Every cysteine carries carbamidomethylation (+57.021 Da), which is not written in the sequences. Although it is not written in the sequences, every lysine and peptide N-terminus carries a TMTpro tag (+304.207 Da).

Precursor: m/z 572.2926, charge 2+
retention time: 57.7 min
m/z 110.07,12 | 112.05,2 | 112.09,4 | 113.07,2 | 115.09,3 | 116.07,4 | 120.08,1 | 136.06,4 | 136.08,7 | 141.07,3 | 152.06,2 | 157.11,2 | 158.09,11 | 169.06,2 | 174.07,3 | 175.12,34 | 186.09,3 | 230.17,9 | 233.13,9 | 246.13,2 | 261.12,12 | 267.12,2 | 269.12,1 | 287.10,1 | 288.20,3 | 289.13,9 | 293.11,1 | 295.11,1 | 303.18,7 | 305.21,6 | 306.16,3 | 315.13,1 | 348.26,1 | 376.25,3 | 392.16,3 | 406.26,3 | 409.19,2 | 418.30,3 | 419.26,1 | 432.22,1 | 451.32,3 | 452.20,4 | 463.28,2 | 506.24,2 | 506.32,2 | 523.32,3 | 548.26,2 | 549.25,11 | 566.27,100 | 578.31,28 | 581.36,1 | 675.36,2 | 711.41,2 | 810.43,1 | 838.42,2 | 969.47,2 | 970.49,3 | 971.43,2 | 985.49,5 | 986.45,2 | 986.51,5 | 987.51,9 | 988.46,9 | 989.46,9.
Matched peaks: 566.27 -> y4+, 175.12 -> y1+, 578.31 -> b3+, 261.12 -> internal PY, 549.25 -> y4-NH3+, 158.09 -> y1-NH3+, 233.13 -> internal PY-CO, 289.13 -> y2-NH3+, 136.08 -> immonium Y, 305.21 -> tag ion, 112.09 -> immonium R-NH3, 452.20 -> y3-NH3+, 306.16 -> y2+, 406.26 -> b1+, 392.16 -> internal PYM, 463.28 -> b2+, 838.42 -> b5+, 969.47 -> b6+, 548.26 -> y4-H2O+, 267.12 -> internal YM-CO, 157.11 -> y1-H2O+, 675.36 -> b4+, 810.43 -> a5+, 295.11 -> internal YM
Suggested sequence: TGDPYMR
Est. probability: 0.99
Formula: C43[13C]7H79N11[15N]2O15S; Mass error: -0.7 ppm; Intensity explained: 66%; Cleavages seen: 6 of 6; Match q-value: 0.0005; From protein: Gamma-tubulin complex component 3 (TUBGCP3, Q96CW5); Location: 406-412; Precursor neutral mass: 1142.571 Da; Residues the ladder does not order: none

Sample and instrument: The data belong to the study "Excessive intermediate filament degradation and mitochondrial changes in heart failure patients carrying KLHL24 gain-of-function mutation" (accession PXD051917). This sample is of Homo sapiens origin. Protease: trypsin. Which instrument and fragmentation? Orbitrap Exploris 480 and HCD.